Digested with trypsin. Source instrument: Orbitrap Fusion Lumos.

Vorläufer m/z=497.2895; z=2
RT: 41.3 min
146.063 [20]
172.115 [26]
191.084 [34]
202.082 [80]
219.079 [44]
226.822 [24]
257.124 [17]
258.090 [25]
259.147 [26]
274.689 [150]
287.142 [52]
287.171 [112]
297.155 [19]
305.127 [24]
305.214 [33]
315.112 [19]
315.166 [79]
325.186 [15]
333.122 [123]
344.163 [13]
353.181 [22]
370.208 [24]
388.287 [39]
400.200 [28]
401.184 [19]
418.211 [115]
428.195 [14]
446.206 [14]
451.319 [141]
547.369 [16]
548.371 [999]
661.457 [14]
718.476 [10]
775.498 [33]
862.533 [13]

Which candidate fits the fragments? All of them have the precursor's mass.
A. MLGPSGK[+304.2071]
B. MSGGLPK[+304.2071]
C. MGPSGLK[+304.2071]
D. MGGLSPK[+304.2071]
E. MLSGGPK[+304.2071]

Pick B, MSGGLPK[+304.2071]. A count of matched b and y ions gives 2 for A, 9 for B, 2 for C, 4 for D and 4 for E.

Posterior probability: 99%
Annotation:
451.319  y1
548.371  y2
661.457  y3
718.476  y4
775.498  y5
862.533  y6
219.079  b2
333.122  b4
446.206  b5
258.090  b3-18
315.112  b4-18
428.195  b5-18
191.084  a2
305.127  a4
418.211  a5
202.082  SGG internal
315.166  SGGL internal
325.186  GGLP internal
305.214  intact tag